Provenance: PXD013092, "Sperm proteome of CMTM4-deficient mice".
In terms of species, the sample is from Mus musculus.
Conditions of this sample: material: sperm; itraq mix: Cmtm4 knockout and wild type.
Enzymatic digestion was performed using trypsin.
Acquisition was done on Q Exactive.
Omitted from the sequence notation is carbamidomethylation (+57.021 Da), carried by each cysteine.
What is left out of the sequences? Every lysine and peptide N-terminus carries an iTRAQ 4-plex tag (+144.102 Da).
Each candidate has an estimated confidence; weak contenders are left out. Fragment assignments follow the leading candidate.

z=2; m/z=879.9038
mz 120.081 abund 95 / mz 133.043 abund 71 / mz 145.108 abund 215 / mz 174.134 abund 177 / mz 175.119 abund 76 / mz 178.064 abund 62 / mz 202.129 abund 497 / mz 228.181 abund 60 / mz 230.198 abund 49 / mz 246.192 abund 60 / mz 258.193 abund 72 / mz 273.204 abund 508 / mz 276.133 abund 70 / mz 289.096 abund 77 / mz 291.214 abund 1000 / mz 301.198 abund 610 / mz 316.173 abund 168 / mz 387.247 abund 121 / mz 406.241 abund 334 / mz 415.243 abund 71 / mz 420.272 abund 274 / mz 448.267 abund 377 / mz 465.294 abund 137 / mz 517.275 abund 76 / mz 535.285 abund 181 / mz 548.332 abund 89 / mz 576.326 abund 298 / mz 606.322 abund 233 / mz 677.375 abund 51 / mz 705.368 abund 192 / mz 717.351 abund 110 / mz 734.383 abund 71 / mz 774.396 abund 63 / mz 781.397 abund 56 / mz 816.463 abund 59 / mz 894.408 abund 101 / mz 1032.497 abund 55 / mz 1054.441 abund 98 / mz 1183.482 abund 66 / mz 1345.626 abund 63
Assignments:
y1 291.21
b2 301.20
a2 273.20
b1 202.13
b3 448.27
y2 406.24
b4 576.33
a3 420.27
y4 606.32
whole tag 145.11
b5 705.37
y3 535.29
a1 174.13
y5-NH3 717.35
y6 894.41
y7 1054.44
imm F 120.08
a4 548.33
internal CQ 289.10
y3-H2O 517.28
imm C(cam) 133.04
y5 734.38
internal FQ 276.13
y8 1183.48
a5 677.38
Peptide call: GVFQECCQAEDK
Assignment confidence: near certain
Modified residues: only the fixed ones
Molecular formula: C67[13C]6H115N19[15N]2O25S2
Monoisotopic mass: 1757.7956 Da
Mass error: -1.5 ppm
Explained intensity: 83%
Cleavages seen: 11 of 11
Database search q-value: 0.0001
Protein match: Albumin (ALB, P02769)
Protein positions: 186-197
Neutral mass: 1757.793 Da
Specificity: one end was not made by the enzyme
Order taken from the database: none